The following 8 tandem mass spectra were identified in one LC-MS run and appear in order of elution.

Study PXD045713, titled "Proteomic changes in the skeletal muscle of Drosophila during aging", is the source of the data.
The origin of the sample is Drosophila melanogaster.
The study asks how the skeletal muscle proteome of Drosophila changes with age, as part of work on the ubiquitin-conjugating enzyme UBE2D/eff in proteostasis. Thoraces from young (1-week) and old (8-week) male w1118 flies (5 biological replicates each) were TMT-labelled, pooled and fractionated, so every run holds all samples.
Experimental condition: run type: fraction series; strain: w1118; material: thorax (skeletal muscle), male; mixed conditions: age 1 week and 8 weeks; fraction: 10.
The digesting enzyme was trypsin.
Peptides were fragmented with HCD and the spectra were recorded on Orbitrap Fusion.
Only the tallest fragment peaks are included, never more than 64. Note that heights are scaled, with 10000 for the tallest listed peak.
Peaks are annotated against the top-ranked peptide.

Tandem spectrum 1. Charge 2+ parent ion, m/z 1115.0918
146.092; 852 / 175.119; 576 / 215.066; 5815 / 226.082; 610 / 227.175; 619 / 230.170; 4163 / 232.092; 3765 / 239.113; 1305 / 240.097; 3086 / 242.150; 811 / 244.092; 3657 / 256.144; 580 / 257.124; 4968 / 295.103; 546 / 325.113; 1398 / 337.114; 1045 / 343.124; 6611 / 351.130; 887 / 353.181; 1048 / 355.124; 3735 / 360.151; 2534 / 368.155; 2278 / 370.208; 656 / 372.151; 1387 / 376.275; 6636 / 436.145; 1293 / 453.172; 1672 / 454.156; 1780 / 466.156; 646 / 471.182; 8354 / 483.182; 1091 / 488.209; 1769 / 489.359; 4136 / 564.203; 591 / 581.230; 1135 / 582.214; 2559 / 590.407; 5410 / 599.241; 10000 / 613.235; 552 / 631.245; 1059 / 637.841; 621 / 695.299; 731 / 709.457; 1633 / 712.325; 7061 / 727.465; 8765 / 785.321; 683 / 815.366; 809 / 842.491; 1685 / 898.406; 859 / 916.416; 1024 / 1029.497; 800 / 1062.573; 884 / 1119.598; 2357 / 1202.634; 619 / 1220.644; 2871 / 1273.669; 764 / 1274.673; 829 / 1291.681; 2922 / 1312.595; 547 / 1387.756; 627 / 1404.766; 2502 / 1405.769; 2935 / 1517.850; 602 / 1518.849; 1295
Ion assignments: 376.28 y1 +K[+229.1629] | 489.36 y2 +I | 590.41 y3 +T | 727.47 y4 +H | 842.49 y5 +D | 1062.57 y7 +GY | 1119.60 y8 +G | 1220.64 y9 +T | 1291.68 y10 +A | 1404.77 y11 +L | 1517.85 y12 +I | 215.07 b2 +[+42.0106]-GD | 343.12 b3 +Q | 471.18 b4 +Q | 599.24 b5 +Q | 712.33 b6 +L | 709.46 y4-H2O | 1202.63 y9-H2O | 1273.67 y10-H2O | 325.11 b3-H2O | 453.17 b4-H2O | 454.16 b4-NH3 | 581.23 b5-H2O | 582.21 b5-NH3 | 695.30 b6-NH3 | 227.18 internal-LI | 239.11 internal-HT | 242.15 internal-QL | 244.09 internal-DQ | 257.12 internal-QQ | 370.21 internal-QQL | 372.15 internal-DQQ | 230.17 tag ion | 1274.67 y10-H2O iso1 | 1405.77 y11 iso1
Candidate peptides:
#1 [+42.0106]-GDQQQLILATGGYDHTIK[+229.1629], 0.99
PTMs: acetylation on the N-terminus and a TMT 6/10/11-plex tag on K18
Elemental formula: C95[13C]4H158N25[15N]O32
Protein: Protein LST8 homolog (Lst8, Q9W328)

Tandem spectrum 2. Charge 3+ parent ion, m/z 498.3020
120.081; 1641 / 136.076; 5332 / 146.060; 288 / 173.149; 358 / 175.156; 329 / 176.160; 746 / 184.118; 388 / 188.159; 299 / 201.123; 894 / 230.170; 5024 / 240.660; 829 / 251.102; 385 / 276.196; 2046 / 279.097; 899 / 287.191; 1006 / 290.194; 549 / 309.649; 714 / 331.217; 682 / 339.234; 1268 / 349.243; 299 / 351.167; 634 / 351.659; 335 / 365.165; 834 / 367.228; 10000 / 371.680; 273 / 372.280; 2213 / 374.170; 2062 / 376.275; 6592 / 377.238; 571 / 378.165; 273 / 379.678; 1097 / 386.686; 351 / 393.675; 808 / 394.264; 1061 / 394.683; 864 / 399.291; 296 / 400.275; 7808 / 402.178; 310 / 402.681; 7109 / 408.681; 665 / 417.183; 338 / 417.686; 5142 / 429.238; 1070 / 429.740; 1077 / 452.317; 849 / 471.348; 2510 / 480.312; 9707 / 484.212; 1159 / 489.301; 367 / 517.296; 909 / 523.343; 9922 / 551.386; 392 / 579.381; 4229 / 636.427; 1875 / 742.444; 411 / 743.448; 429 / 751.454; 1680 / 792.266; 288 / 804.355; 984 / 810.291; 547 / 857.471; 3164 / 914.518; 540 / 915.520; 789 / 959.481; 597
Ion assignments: 376.28 y1 +K[+229.1629] | 523.34 y2 +F | 636.43 y3 +I | 751.45 y4 +D | 914.52 y5 +Y | 367.23 b1 +[+229.1629]-H | 184.12 b1 2+ | 480.31 b2 +L | 240.66 b2 2+ | 579.38 b3 +V | 290.19 b3 2+ | 742.44 b4 +Y | 857.47 b5 +D | 429.24 b5 2+ | 339.23 a1 | 452.32 a2 | 551.39 a3 | 251.10 internal-YD-CO | 279.10 internal-YD | 378.17 internal-VYD | 120.08 immonium F | 136.08 immonium Y | 230.17 tag ion | 429.74 b5 2+ iso1
Candidate peptides:
#1 [+229.1629]-HLVYDIFK[+229.1629], 0.99
PTMs: a TMT 6/10/11-plex tag on the N-terminus and a TMT 6/10/11-plex tag on K8
Elemental formula: C67[13C]8H115N13[15N]2O16
Protein: LD42035p (Dmel\CG5126, Q9VPY7)

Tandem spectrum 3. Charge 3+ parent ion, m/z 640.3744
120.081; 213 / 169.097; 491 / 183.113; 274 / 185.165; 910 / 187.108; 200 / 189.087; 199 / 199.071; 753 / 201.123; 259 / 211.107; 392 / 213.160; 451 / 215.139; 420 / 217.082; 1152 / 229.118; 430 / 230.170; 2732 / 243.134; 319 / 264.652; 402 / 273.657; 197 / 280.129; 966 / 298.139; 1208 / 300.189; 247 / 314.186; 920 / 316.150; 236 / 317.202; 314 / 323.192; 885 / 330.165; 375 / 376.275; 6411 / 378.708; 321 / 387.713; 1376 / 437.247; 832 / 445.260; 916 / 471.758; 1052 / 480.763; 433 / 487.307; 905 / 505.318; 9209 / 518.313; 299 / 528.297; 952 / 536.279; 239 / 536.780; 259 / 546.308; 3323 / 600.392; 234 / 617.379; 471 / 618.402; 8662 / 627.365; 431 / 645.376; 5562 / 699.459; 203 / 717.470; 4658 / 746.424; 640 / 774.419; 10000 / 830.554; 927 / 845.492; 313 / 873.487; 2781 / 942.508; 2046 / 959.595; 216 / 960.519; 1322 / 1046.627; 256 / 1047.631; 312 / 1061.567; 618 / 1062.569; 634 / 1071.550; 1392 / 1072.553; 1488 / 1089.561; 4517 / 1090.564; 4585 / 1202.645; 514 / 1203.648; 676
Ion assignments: 376.28 y1 +K[+229.1629] | 505.32 y2 +E | 618.40 y3 +L | 717.47 y4 +V | 830.55 y5 +I | 959.60 y6 +E | 1046.63 y7 +S | 317.20 b1 +[+229.1629]-S | 445.26 b2 +Q | 546.31 b3 +T | 645.38 b4 +V | 774.42 b5 +E | 873.49 b6 +V | 960.52 b7 +S | 1089.56 b8 +E | 1202.65 b9 +I | 487.31 y2-H2O | 600.39 y3-H2O | 699.46 y4-H2O | 528.30 b3-H2O | 627.37 b4-H2O | 942.51 b7-H2O | 1071.55 b8-H2O | 518.31 a3 | 617.38 a4 | 746.42 a5 | 845.49 a6 | 1061.57 a8 | 169.10 internal-VS-H2O | 183.11 internal-TV-H2O | 185.17 internal-IV-CO | 187.11 internal-VS | 189.09 internal-SE-CO | 199.07 internal-SE-H2O | 201.12 internal-TV | 211.11 internal-VE-H2O | 213.16 internal-IV | 215.14 internal-EI-CO | 217.08 internal-SE | 229.12 internal-VE | 243.13 internal-EI | 298.14 internal-EVS-H2O | 316.15 internal-EVS | 330.17 internal-TVE | 230.17 tag ion | 1047.63 y7 iso1 | 1062.57 a8 iso1 | 1072.55 b8-H2O iso1 | 1090.56 b8 iso1 | 1203.65 b9 iso1
Candidate peptides:
#1 [+229.1629]-SQTVEVSEIVLEK[+229.1629], 0.99
PTMs: a TMT 6/10/11-plex tag on the N-terminus and a TMT 6/10/11-plex tag on K13
Elemental formula: C79[13C]8H149N17[15N]2O28
Protein: Stretchin-Mlck, isoform U (Strn-Mlck, A0A0B4KG35)

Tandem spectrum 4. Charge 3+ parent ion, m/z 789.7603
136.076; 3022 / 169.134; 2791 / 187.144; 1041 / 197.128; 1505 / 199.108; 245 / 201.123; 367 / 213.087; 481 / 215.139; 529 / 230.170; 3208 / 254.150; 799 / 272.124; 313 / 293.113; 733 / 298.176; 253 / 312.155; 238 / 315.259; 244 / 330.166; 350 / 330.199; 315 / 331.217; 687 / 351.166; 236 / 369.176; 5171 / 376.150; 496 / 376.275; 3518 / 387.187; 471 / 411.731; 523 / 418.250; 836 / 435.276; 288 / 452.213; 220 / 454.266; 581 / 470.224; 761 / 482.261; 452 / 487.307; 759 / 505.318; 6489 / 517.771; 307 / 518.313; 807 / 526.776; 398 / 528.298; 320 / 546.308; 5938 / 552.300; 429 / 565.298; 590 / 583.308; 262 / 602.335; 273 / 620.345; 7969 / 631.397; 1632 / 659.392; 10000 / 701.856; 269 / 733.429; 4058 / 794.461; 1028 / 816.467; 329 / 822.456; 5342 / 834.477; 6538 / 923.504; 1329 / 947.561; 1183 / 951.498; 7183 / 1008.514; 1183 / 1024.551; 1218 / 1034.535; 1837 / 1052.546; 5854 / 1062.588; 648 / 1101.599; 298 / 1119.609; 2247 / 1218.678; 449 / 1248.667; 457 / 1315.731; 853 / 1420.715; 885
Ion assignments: 376.28 y1 +K[+229.1629] | 505.32 y2 +E | 620.35 y3 +D | 733.43 y4 +I | 834.48 y5 +T | 947.56 y6 +I | 1062.59 y7 +D | 1119.61 y8 +G | 1218.68 y9 +V | 1315.73 y10 +P | 331.22 b1 +[+229.1629]-T | 418.25 b2 +S | 546.31 b3 +Q | 659.39 b4 +L | 822.46 b5 +Y | 951.50 b6 +E | 1052.55 b7 +T | 1248.67 b9 +PV | 1420.72 b11 +GD | 487.31 y2-H2O | 602.34 y3-H2O | 816.47 y5-H2O | 1101.60 y8-H2O | 528.30 b3-H2O | 1034.54 b7-H2O | 518.31 a3 | 631.40 a4 | 794.46 a5 | 923.50 a6 | 1024.55 a7 | 169.13 internal-PV-CO | 187.14 internal-IT-CO | 197.13 internal-PV | 199.11 internal-TP | 215.14 internal-IT | 254.15 internal-PVG | 272.12 internal-VGD | 293.11 internal-YE | 298.18 internal-TPV | 312.16 internal-DIT-H2O | 330.17 internal-DIT | 369.18 internal-PVGD | 387.19 internal-GDIT | 482.26 internal-PVGDI | 583.31 internal-PVGDIT | 136.08 immonium Y | 230.17 tag ion
Candidate peptides:
#1 [+229.1629]-TSQLYETPVGDITIDEK[+229.1629], 0.99
PTMs: a TMT 6/10/11-plex tag on the N-terminus and a TMT 6/10/11-plex tag on K17
Elemental formula: C99[13C]8H173N21[15N]2O36
Protein: Stretchin-Mlck, isoform U (Strn-Mlck, A0A0B4KG35)

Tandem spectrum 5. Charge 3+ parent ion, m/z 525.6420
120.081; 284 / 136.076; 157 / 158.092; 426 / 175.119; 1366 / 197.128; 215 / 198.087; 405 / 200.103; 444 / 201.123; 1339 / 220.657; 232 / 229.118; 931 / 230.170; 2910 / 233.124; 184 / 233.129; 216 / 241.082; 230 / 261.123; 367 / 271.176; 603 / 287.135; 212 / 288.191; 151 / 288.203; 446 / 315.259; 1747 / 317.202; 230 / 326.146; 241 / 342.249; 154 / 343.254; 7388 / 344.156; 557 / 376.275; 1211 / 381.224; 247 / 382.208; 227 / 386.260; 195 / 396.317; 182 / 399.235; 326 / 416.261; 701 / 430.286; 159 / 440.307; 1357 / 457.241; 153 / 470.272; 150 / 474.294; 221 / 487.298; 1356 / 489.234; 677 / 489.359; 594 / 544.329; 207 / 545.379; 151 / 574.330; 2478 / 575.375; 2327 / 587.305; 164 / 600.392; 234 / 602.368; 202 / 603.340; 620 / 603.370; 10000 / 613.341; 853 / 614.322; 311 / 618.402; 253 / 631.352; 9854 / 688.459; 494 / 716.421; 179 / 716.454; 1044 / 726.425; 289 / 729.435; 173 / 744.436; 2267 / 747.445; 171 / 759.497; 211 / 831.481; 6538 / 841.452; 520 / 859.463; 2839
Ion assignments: 175.12 y1 +R | 288.20 y2 +I | 416.26 y3 +Q | 487.30 y4 +A | 574.33 y5 +S | 631.35 y6 +G | 744.44 y7 +L | 859.46 y8 +D | 343.25 b1 +[+229.1629]-L | 440.31 b2 +P | 603.37 b3 +Y | 716.45 b4 +I | 831.48 b5 +D | 158.09 y1-NH3 | 271.18 y2-NH3 | 399.24 y3-NH3 | 470.27 y4-NH3 | 613.34 y6-H2O | 614.32 y6-NH3 | 726.43 y7-H2O | 841.45 y8-H2O | 315.26 a1 | 575.38 a3 | 688.46 a4 | 200.10 internal-AQ | 201.12 internal-ID-CO | 229.12 internal-ID | 233.13 internal-PY-CO | 261.12 internal-PY | 287.14 internal-SAQ | 344.16 internal-GSAQ | 489.23 internal-PYID | 136.08 immonium Y | 230.17 tag ion
Candidate peptides:
#1 [+229.1629]-LPYIDLGSAQIR, 0.99
PTMs: a TMT 6/10/11-plex tag on the N-terminus
Elemental formula: C69[13C]4H120N17[15N]O20
Protein: HL01515p (Dmel\CG5973, Q9VM11)

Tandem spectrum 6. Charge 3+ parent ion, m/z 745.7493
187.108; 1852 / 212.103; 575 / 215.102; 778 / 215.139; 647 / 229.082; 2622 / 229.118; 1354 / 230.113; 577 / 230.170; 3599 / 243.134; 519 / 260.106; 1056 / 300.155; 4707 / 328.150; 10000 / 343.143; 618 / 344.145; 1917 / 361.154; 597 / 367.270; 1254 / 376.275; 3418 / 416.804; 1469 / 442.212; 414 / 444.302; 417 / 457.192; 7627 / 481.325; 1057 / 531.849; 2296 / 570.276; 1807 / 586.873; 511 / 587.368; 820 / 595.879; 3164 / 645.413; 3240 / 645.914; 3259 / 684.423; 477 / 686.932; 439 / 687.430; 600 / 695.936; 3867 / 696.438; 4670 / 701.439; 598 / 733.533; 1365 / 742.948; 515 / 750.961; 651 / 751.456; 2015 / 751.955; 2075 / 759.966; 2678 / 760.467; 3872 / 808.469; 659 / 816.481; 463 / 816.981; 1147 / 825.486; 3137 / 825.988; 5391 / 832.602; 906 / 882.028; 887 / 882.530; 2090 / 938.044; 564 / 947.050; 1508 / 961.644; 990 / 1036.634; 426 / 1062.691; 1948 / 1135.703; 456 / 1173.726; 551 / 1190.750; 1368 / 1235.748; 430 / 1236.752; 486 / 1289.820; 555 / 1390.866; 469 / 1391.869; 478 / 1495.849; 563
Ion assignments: 376.28 y1 +K[+229.1629] | 733.53 y2 +K[+229.1629] | 367.27 y2 2+ | 832.60 y3 +V | 416.80 y3 2+ | 961.64 y4 +E | 481.33 y4 2+ | 1062.69 y5 +T | 531.85 y5 2+ | 1190.75 y6 +Q | 595.88 y6 2+ | 1289.82 y7 +V | 645.41 y7 2+ | 1390.87 y8 +T | 695.94 y8 2+ | 759.97 y9 2+ +Q | 229.08 b2 +[+42.0106]-AD | 328.15 b3 +V | 457.19 b4 +E | 570.28 b5 +I | 1173.73 y6-NH3 | 586.87 y6-H2O 2+ | 587.37 y6-NH3 2+ | 686.93 y8-H2O 2+ | 687.43 y8-NH3 2+ | 750.96 y9-H2O 2+ | 751.46 y9-NH3 2+ | 300.16 a3 | 187.11 internal-DV-CO | 212.10 internal-QT-H2O | 215.10 internal-DV | 215.14 internal-EI-CO | 229.12 internal-VE | 230.11 internal-QT | 243.13 internal-EI | 344.15 internal-DVE | 230.17 tag ion | 645.91 y7 2+ iso1 | 696.44 y8 2+ iso1 | 751.96 y9-NH3 2+ iso1 | 760.47 y9 2+ iso1 | 1391.87 y8 iso1
Candidate peptides:
#1 [+42.0106]-ADVEIM[+15.9949]QTVQTEVK[+229.1629]K[+229.1629], 0.99
PTMs: acetylation on the N-terminus, oxidation on M6, a TMT 6/10/11-plex tag on K14 and a TMT 6/10/11-plex tag on K15
Elemental formula: C91[13C]8H169N21[15N]2O32S
Protein: FI02842p (Lmpt, Q9VVB7)

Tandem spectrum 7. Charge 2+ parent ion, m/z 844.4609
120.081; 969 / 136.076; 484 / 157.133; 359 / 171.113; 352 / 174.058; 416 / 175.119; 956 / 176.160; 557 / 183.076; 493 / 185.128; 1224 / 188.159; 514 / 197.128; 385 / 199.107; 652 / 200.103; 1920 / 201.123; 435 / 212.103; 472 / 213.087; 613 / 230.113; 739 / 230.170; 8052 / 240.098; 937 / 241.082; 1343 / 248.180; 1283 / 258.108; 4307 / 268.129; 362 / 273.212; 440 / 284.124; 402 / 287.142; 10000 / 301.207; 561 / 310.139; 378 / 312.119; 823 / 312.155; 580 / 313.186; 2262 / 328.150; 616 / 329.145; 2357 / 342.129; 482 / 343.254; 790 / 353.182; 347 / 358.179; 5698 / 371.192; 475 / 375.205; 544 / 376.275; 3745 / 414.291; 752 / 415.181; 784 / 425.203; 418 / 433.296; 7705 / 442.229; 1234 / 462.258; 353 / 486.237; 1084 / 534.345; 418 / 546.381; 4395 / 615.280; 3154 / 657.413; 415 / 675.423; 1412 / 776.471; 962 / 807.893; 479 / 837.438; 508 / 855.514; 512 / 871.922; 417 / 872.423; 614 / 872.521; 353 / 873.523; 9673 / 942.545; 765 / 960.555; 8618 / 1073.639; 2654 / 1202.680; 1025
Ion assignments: 376.28 y1 +K[+229.1629] | 433.30 y2 +G | 546.38 y3 +I | 675.42 y4 +E | 776.47 y5 +T | 873.52 y6 +P | 960.56 y7 +S | 1073.64 y8 +I | 1202.68 y9 +E | 174.06 b1 +[+42.0106]-M | 287.14 b2 +L | 358.18 b3 +A | 486.24 b4 +Q | 615.28 b5 +E | 657.41 y4-H2O | 855.51 y6-H2O | 942.55 y7-H2O | 157.13 internal-LA-CO | 171.11 internal-IG | 185.13 internal-LA | 199.11 internal-PT | 200.10 internal-AQ | 201.12 internal-IS | 230.11 internal-QE-CO | 240.10 internal-QE-H2O | 258.11 internal-QE | 310.14 internal-PTE-H2O | 313.19 internal-LAQ | 328.15 internal-PTE | 329.15 internal-AQE | 353.18 internal-QEI-H2O | 371.19 internal-QEI | 415.18 internal-SPTE | 442.23 internal-LAQE | 230.17 tag ion
Candidate peptides:
#1 [+42.0106]-MLAQEISPTEIGK[+229.1629], 0.99
PTMs: acetylation on the N-terminus and a TMT 6/10/11-plex tag on K13
Elemental formula: C71[13C]4H127N16[15N]O24S
Protein: SD06626p (Chro, Q8T9D1)

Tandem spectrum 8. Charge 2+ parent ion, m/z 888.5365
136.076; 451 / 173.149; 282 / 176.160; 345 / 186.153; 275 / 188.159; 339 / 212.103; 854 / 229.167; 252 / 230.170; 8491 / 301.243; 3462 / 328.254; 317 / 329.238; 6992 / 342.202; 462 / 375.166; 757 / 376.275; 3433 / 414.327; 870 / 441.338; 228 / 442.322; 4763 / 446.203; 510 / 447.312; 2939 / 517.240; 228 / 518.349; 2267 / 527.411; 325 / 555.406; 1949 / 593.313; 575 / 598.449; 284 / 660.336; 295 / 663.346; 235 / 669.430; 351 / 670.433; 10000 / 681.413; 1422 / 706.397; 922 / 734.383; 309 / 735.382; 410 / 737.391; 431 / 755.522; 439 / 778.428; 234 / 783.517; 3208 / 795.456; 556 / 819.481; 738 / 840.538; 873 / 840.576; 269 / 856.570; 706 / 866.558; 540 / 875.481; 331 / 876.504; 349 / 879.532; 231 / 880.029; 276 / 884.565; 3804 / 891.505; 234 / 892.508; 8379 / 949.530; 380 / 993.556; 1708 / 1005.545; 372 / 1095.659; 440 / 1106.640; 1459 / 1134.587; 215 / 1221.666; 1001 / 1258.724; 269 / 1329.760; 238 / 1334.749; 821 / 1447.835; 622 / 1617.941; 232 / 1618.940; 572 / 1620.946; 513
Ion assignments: 376.28 y1 +K[+229.1629] | 447.31 y2 +A | 518.35 y3 +A | 681.41 y4 +Y | 795.46 y5 +N | 892.51 y6 +P | 993.56 y7 +T | 1106.64 y8 +L | 1221.67 y9 +D | 1334.75 y10 +L | 1447.84 y11 +I | 329.24 b1 +[+229.1629]-V | 442.32 b2 +I | 555.41 b3 +L | 670.43 b4 +D | 783.52 b5 +L | 884.57 b6 +T | 1095.66 b8 +PN | 1258.72 b9 +Y | 1329.76 b10 +A | 778.43 y5-NH3 | 875.48 y6-NH3 | 866.56 b6-H2O | 301.24 a1 | 414.33 a2 | 527.41 a3 | 755.52 a5 | 856.57 a6 | 879.53 precursor-H2O 2+ | 880.03 precursor-NH3 2+ | 212.10 internal-PN | 342.20 internal-ILD | 375.17 internal-PNY | 446.20 internal-PNYA | 517.24 internal-PNYAA | 136.08 immonium Y | 230.17 tag ion
Candidate peptides:
#1 [+229.1629]-VILDLTPNYAAK[+229.1629], 0.99
PTMs: a TMT 6/10/11-plex tag on the N-terminus and a TMT 6/10/11-plex tag on K12
Elemental formula: C77[13C]8H140N16[15N]2O22
Protein: alpha-glucosidase (CD98hc, A0A0B4KGE4)